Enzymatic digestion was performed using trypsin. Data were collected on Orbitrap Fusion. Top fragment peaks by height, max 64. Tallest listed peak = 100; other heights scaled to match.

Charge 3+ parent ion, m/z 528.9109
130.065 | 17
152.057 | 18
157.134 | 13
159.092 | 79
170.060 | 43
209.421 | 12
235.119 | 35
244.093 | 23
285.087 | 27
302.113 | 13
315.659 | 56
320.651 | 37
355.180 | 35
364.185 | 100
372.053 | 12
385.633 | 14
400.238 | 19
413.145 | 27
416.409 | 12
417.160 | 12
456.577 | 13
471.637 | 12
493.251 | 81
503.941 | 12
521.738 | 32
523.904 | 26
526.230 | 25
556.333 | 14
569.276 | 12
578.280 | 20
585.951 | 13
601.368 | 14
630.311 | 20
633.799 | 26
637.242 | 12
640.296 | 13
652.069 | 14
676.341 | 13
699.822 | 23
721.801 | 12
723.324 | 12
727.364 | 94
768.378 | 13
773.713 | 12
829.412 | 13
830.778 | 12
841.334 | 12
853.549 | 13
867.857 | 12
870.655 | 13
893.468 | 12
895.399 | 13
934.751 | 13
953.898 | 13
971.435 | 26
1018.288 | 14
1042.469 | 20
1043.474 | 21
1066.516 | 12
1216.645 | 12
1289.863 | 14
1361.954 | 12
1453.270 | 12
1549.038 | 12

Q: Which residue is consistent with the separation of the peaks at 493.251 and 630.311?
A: For a gap of 137.060, the match is histidine (H), with residue mass 137.059.

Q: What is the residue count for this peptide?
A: Residues: 13.

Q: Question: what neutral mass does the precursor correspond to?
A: Neutral mass = 3 × (m/z − 1.00728) = 1583.711 Da.

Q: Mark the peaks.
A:
493.251,y4
630.311,y5 +H
315.659,y5^2
727.364,y6 +P
364.185,y6^2
971.435,y8 +ED
1042.469,y9 +A
521.738,y9^2
578.280,y10^2 +L
699.822,y12^2 +DQ
302.113,b2 +WD
569.276,y10-18^2
633.799,y11-17^2
413.145,b3-17
526.230,b4-17
841.334,b7-17
235.119,int. PH
244.093,int. DQ
159.092,W immonium
1043.474,y9 M+1

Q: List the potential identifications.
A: {"WDQLAEDPHGFNR": "very strong"}

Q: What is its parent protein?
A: isoamylase (CHLRE_03g155001v5, A0A2K3DVZ8), residues 717 to 729 (shared; other genes: 1).

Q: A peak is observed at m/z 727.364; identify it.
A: What appears at m/z 727.364 is y6, namely the last 6 residues (PHGFNR), charge 1+.

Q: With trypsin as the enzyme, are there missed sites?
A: No site was missed.

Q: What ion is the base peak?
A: m/z 364.185 corresponds to y6^2, i.e. the last 6 residues (PHGFNR), charge 2+.